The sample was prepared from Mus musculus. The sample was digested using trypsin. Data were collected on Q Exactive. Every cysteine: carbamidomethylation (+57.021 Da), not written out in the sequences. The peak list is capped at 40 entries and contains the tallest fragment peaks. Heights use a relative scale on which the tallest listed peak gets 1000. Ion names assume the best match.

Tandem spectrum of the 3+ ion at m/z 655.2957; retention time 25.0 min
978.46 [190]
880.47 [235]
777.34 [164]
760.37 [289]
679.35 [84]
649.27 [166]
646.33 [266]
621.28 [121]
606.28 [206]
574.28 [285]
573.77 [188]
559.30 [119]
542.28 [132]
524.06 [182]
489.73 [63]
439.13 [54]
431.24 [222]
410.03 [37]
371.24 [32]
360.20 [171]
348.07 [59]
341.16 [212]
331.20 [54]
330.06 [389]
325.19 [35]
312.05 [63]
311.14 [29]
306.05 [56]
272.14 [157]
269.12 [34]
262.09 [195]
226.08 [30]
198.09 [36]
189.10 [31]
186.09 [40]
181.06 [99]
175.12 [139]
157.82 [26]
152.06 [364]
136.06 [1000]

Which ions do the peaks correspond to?
* 175.12 = y1 +R
* 360.20 = y3 +GQ
* 431.24 = y4 +A
* 559.30 = y5 +Q
* 646.33 = y6 +S
* 760.37 = y7 +N
* 272.14 = b2 +RD
* 439.13 = b3 +S[Phospho]
* 649.27 = b5 +PL
* 777.34 = b6 +Q
* 542.28 = y5-17
* 341.16 = b3-98
* 679.35 = b6-98
* 621.28 = a5

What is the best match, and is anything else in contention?
RDS[Phospho]PLQGGGQQNSQAGQR
Estimated confidence: 0.99
Runners-up: none